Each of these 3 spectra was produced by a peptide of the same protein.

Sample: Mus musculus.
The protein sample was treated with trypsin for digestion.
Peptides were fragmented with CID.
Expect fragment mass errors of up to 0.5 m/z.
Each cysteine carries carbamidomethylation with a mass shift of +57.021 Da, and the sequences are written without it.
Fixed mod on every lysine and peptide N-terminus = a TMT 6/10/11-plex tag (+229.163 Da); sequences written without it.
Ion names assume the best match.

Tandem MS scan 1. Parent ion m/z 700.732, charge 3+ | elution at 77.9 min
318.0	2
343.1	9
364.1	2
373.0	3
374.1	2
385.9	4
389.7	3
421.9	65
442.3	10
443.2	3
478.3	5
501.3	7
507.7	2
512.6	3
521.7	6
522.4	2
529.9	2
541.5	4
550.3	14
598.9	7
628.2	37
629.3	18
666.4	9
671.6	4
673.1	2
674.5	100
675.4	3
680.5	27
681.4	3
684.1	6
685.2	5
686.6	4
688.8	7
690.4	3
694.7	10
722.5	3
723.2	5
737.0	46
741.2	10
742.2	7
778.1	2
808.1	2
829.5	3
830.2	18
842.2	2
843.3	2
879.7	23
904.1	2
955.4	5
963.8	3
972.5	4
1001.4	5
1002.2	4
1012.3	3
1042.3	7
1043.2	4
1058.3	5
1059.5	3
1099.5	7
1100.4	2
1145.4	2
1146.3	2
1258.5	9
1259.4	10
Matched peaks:
  343.1 y3 +PAR
  442.3 y4 +V
  628.2 y5 +W
  741.2 y6 +I
  1001.4 y8 +PY
  501.3 y8²⁺
  1058.3 y9 +G
  529.9 y9²⁺
  1145.4 y10 +S
  1258.5 y11 +L
  842.2 b5
  421.9 b5²⁺
  955.4 b6 +L
  1099.5 b8 +SG
  550.3 b8²⁺
  598.9 b9²⁺ +P
  680.5 b10²⁺ +Y
  737.0 b11²⁺ +I
  830.2 b12²⁺ +W
  879.7 b13²⁺ +V
  694.7 precursor-H2O³⁺
  443.2 y4 13C
  629.3 y5 13C
  1002.2 y8 13C
  1059.5 y9 13C
  1100.4 b8 13C
  1146.3 y10 13C
Top hit: RVIEDLSGPYIWVPAR - 0.99

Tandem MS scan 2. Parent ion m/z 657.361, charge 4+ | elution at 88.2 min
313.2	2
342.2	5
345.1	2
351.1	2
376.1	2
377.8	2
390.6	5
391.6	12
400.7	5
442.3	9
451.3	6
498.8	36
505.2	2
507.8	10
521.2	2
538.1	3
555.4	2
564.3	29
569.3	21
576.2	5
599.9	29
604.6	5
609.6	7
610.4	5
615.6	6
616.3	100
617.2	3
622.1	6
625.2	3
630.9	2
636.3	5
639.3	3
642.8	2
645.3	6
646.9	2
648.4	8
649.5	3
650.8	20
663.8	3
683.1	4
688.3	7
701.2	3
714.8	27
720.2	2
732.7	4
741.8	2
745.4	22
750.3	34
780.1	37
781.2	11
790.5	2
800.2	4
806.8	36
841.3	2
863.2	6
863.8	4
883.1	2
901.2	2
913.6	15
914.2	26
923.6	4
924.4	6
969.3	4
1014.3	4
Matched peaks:
  780.1 y6
  569.3 y7²⁺ +K
  650.8 y8²⁺ +Y
  714.8 y9²⁺ +Q
  750.3 y10²⁺ +A
  806.8 y11²⁺ +I
  914.2 y13²⁺ +TI
  507.8 b8²⁺
  564.3 b9²⁺ +I
  599.9 b10²⁺ +A
  745.4 b12²⁺ +QY
  781.2 y6 13C
Top hit: NAGQTVTIIAQYKPEEYSR - 0.99

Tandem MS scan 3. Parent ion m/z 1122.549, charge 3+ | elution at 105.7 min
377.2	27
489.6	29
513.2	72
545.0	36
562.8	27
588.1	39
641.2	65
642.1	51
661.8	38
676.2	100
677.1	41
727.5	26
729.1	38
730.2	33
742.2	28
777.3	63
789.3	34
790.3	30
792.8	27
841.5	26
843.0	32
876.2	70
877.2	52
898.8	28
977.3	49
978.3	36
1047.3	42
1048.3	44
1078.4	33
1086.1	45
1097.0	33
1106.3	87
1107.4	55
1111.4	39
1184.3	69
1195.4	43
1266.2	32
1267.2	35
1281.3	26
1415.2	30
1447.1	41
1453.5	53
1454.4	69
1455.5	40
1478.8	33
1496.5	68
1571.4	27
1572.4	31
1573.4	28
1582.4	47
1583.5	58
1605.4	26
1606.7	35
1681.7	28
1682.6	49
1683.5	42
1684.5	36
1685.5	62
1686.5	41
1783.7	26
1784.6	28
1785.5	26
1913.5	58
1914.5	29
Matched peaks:
  513.2 y2 +HK
  676.2 y3 +Y
  789.3 y4 +I
  1047.3 y6 +EE
  1281.3 y8 +SF
  641.2 y8²⁺
  1453.5 y10 +GD
  727.5 y10²⁺
  1681.7 y12 +VE
  841.5 y12²⁺
  1195.4 y18²⁺
  729.1 b4
  876.2 b5 +F
  977.3 b6 +T
  489.6 b6²⁺
  1106.3 b7 +E
  1571.4 b11
  843.0 b12²⁺ +I
  1783.7 b13 +V
  677.1 y3 13C
  978.3 b6 13C
  1107.4 b7 13C
  1572.4 b11 13C
  1784.6 b13 13C
Top hit: LEQEFTECFSAIVEGDSFEEIYHK - 0.99

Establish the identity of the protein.
Disks large homolog 4 (Dlg4, Q62108).

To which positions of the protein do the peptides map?
NAGQTVTIIAQYKPEEYSR (381-399), LEQEFTECFSAIVEGDSFEEIYHK (680-703), RVIEDLSGPYIWVPAR (706-721).

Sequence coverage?
59 of its 724 residues (8%).